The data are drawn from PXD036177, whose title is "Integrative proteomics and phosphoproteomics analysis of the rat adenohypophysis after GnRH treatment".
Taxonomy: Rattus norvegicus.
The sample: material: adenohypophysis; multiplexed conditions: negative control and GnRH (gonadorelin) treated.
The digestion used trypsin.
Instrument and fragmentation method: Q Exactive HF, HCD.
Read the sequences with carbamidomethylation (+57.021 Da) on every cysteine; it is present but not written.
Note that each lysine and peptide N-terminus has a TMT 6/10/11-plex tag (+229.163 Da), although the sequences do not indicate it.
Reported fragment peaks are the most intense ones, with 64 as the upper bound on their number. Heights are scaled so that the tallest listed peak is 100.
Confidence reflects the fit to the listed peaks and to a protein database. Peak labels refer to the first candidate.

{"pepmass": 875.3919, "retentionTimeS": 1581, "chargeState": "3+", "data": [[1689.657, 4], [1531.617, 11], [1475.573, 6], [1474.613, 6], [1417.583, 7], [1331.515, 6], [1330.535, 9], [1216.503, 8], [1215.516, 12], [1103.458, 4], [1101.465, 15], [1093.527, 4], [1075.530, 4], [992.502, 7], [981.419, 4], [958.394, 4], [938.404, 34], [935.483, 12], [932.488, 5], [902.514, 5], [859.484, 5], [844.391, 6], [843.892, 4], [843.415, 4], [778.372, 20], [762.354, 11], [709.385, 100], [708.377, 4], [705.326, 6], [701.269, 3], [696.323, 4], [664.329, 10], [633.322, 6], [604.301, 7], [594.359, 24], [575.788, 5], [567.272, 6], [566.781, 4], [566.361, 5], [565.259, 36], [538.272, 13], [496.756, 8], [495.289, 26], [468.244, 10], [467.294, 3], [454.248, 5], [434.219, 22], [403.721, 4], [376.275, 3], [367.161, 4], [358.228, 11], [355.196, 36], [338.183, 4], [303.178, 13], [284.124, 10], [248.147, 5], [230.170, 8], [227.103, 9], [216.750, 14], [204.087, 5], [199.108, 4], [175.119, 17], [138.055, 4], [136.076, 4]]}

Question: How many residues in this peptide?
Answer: It has 21 residues.

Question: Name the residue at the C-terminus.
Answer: Arginine, symbol R.

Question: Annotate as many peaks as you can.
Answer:
- Imm-Y, 136.076
- y1, 175.119
- internal-PE-CO, 199.108
- internal-PE, 227.103
- whole tag, 230.170
- b2++, 248.147
- internal-PEG, 284.124
- y2, 303.178
- b4++, 355.196
- b1, 358.228
- b5++, 403.721
- y3, 434.219
- a2, 467.294
- b6++, 468.244
- b2, 495.289
- b7++, 496.756
- b8-H2O++, 538.272
- y4, 565.259
- a3, 566.361
- b9-H2O++, 566.781
- b9-NH3++, 567.272
- b9++, 575.788
- b3, 594.359
- b10++, 604.301
- y5, 664.329
- b12-H2O++, 696.323
- b12++, 705.326
- b4, 709.385
- b13++, 762.354
- y6, 778.372
- b14++, 843.892
- b14++ iso1, 844.391
- b6, 935.483
- y7, 938.404
- y17++, 958.394
- b7, 992.502
- b8-H2O, 1075.530
- y8, 1101.465
- y9, 1215.516
- y10, 1330.535
- y11, 1417.583
- y13, 1531.617

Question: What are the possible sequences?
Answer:
1) QHVDPEGTGGSDNYCNVMMQR | 0.99

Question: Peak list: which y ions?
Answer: y1, y2, y3, y4, y5, y6, y7, y8, y9, y10, y11, y13 and y17.

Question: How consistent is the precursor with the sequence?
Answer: We calculate m/z 875.3878, so the error is +4.7 ppm.

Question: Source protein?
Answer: Ribonuclease 4 (Rnase4, O55004), residues 39 to 59.